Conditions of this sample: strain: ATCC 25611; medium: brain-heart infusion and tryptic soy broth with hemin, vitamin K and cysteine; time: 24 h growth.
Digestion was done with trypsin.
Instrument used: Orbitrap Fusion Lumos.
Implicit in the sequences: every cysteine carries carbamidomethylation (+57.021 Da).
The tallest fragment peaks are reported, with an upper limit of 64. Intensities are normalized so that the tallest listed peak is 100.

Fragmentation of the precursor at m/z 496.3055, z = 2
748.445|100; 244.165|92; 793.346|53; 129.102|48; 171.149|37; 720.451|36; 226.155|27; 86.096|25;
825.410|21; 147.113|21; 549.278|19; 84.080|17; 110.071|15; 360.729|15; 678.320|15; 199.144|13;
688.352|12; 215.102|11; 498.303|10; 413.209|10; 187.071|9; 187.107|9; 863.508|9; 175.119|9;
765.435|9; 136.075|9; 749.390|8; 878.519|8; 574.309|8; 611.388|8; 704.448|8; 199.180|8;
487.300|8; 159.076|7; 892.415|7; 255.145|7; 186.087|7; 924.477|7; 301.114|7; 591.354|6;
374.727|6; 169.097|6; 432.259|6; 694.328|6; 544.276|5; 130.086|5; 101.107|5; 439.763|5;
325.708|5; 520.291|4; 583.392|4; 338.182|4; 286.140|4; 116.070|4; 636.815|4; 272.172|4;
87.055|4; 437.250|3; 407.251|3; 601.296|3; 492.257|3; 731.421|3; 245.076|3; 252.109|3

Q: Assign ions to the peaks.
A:
y1 +K	147.113
y2 +P	244.165
y5(2+) +RLH	325.708
y6 +D	765.435
y7 +L	878.519
y7(2+)	439.763
b4	498.303
b5 +L	611.388
b6 +H	748.445
b6(2+)	374.727
y1-H2O	129.102
y1-NH3	130.086
y2-H2O	226.155
b6-NH3	731.421
a2	199.180
a5	583.392
a6	720.451
parent-H2O(2+)	487.300
internal RLH	407.251
imm. K-NH3	84.080
imm. L/I	86.096
imm. K	101.107
imm. H	110.071

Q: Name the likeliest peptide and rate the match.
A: {"ILDRLHPK": "very strong"}
Looks chimeric with: VVDEGGYPR (2+), giving y1 175.119, b2 199.144, y2 272.172, y4 492.257, y5 549.278, y6 678.320, y7 793.346, y8 892.415